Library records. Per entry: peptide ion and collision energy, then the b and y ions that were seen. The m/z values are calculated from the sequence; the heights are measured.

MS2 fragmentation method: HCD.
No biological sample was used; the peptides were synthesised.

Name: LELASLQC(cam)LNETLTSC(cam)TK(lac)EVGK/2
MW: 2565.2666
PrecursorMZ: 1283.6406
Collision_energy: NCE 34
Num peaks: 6
147.113 51 y1
243.134 100 b2
356.218 44 b3
432.245 35 y4
733.409 33 y6
915.460 77 b8

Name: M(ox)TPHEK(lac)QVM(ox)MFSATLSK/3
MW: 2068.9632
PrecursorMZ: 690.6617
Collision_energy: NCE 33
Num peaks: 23
147.113 23 y1
234.145 42 y2
249.090 22 b2
347.229 22 y3
406.684 21 b6++
448.277 26 y4
470.713 62 b7++
483.202 7 b4
516.249 8 y9++
519.314 26 y5
520.247 37 b8++
593.765 24 b9++
606.346 81 y6
612.245 16 b5
753.414 88 y7
812.361 50 b6
884.455 100 y8
911.447 6 y15++
940.419 91 b7
1031.490 49 y9
1039.488 49 b8
1130.558 11 y10
1186.523 10 b9

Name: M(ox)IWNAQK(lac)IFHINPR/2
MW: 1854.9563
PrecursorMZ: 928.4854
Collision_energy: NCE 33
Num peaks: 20
175.119 37 y1
261.127 45 b2
272.172 59 y2
386.215 61 y3
447.206 30 b3
499.299 42 y4
548.817 9 y8++
632.286 17 b5
636.358 75 y5
648.365 8 y10++
705.386 19 y11++
783.426 100 y6
798.426 19 y12++
896.510 68 y7
960.461 8 b7
1096.626 53 y8
1224.685 65 y9
1295.722 56 y10
1409.765 63 y11
1595.844 45 y12

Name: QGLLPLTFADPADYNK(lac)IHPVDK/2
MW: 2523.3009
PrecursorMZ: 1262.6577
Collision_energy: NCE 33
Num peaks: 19
147.113 4 y1
186.087 22 b2
262.140 8 y2
299.171 100 b3
361.208 4 y3
412.255 7 b4
458.261 36 y4
509.308 4 b5
595.320 25 y5
708.404 8 y6
908.520 5 y7
1022.563 6 y8
1057.034 5 y18++
1185.626 13 y9
1300.653 6 y10
1468.743 58 y12
1583.770 9 y13
1654.807 6 y14
1902.923 5 y16

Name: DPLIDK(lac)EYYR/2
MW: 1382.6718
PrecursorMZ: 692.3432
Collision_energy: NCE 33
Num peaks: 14
175.119 18 y1
213.087 31 b2
326.171 48 b3
338.182 6 y2
439.255 7 b4
501.246 10 y3
554.282 2 b5
630.288 10 y4
634.830 4 y9++
754.398 1 b6
830.404 37 y5
945.431 100 y6
1058.515 72 y7
1171.599 26 y8

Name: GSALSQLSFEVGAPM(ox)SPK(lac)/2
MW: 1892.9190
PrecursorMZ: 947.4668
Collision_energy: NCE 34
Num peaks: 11
145.061 7 b2
216.098 24 b3
219.134 10 y1
329.182 100 b4
416.214 88 b5
550.254 16 y4
744.389 69 b8
874.434 44 y8
891.457 18 b9
1020.500 11 b10
1119.568 24 b11

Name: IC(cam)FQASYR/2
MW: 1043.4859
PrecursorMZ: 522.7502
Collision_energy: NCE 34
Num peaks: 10
175.119 15 y1
274.122 22 b2
338.182 4 y2
421.190 2 b3
425.214 10 y3
466.208 4 y7++
496.251 27 y4
624.310 37 y5
771.378 100 y6
931.409 54 y7

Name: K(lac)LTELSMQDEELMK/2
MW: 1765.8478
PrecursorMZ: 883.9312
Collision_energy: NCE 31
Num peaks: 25
147.113 29 y1
278.153 32 y2
314.207 100 b2
391.237 22 y3
415.255 60 b3
438.231 1 b7++
502.260 10 b8++
520.280 14 y4
544.298 31 b4
649.323 18 y5
657.382 4 b5
676.807 2 y11++
727.331 3 y12++
744.414 3 b6
764.349 18 y6
783.873 1 y13++
875.454 2 b7
892.408 24 y7
1023.449 24 y8
1110.481 67 y9
1223.565 38 y10
1247.582 2 b10
1352.607 19 y11
1453.655 43 y12
1566.739 6 y13

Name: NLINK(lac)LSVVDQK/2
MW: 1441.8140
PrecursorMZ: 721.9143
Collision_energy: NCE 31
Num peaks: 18
147.113 68 y1
228.134 100 b2
275.171 9 y2
338.187 2 y6++
341.218 18 b3
390.198 17 y3
428.250 17 b7++
489.267 14 y4
551.809 1 y9++
588.335 5 y5
655.377 2 b5
675.367 10 y6
768.461 1 b6
788.451 8 y7
988.567 7 y8
1102.610 15 y9
1168.657 1 b10
1215.694 5 y10

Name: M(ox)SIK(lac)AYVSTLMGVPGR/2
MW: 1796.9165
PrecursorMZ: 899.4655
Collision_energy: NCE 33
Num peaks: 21
175.119 29 y1
235.075 50 b2
329.193 91 y3
348.159 55 b3
428.262 6 y4
485.283 25 y5
548.275 12 b4
616.324 18 y6
619.312 4 b5
729.408 12 y7
782.375 4 b6
830.455 14 y8
881.444 6 b7
917.487 78 y9
1016.556 64 y10
1179.619 88 y11
1250.656 100 y12
1370.669 5 b12
1450.772 75 y13
1563.856 10 y14
1650.888 4 y15

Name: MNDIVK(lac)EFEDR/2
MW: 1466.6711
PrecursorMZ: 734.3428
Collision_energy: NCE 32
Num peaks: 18
175.119 36 y1
246.091 23 b2
290.146 11 y2
361.118 100 b3
419.188 10 y3
448.211 7 y6++
474.202 15 b4
497.746 1 y7++
554.288 1 y8++
566.257 32 y4
573.270 5 b5
695.299 31 y5
895.416 80 y6
902.429 1 b7
994.484 83 y7
1107.568 21 y8
1222.595 24 y9
1336.638 7 y10